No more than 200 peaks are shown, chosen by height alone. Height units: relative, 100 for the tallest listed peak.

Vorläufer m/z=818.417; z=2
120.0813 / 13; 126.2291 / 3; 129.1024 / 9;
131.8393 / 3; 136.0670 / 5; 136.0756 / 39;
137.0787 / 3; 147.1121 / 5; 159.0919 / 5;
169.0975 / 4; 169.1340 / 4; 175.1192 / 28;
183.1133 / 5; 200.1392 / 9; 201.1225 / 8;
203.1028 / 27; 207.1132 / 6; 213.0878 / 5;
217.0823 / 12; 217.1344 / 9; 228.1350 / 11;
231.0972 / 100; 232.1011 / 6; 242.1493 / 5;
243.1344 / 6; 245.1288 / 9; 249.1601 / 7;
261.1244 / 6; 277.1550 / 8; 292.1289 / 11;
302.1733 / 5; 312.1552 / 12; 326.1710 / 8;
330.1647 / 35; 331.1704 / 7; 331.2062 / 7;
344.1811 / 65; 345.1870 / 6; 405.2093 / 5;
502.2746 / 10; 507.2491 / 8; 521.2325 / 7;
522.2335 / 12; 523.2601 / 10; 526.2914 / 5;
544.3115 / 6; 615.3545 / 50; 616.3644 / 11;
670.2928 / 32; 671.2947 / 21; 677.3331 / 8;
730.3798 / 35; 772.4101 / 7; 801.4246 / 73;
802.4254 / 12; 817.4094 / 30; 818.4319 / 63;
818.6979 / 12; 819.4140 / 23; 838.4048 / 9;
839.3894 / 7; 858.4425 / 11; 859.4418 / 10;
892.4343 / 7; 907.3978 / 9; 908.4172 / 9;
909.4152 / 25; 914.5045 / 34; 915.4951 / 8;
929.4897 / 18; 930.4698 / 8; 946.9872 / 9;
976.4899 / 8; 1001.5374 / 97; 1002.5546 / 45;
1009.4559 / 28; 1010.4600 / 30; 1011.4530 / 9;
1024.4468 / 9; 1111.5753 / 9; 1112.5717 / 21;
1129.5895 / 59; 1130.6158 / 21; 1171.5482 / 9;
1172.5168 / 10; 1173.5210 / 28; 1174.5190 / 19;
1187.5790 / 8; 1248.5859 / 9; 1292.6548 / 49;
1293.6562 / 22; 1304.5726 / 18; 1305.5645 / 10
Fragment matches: 175.1192 (y1+); 502.2746 (y4+); 615.3545 (y5+); 730.3798 (y6+); 801.4246 (y7+); 914.5045 (y8+); 1001.5374 (y9+); 1129.5895 (y10+); 1292.6548 (y11+); 231.0972 (b2+); 344.1811 (b3+); 507.2491 (b4+); 1248.5859 (b11+); 1111.5753 (y10-H2O+); 1112.5717 (y10-NH3+); 213.0878 (b2-H2O+); 326.1710 (b3-H2O+); 203.1028 (a2+); 183.1133 (internal SL-H2O); 200.1392 (internal LN-CO); 201.1225 (internal SL); 228.1350 (internal LN); 243.1344 (internal EL); 249.1601 (internal LY-CO); 277.1550 (internal LY); 292.1289 (internal YQ); 405.2093 (internal LYQ); 136.0756 (immonium Y); 137.0787 (immonium Y 13C); 232.1011 (b2+ 13C); 345.1870 (b3+ 13C); 802.4254 (y7+ 13C); 1293.6562 (y11+ 13C)
Likeliest peptide: TELYQSLADLNNVR
Match probability: 99%
Molecular formula: C70H114N20O25
Matched intensity: 52%
Bond coverage: 11 of 13

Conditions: The sample was prepared from Homo sapiens. Fragmentation mode: HCD.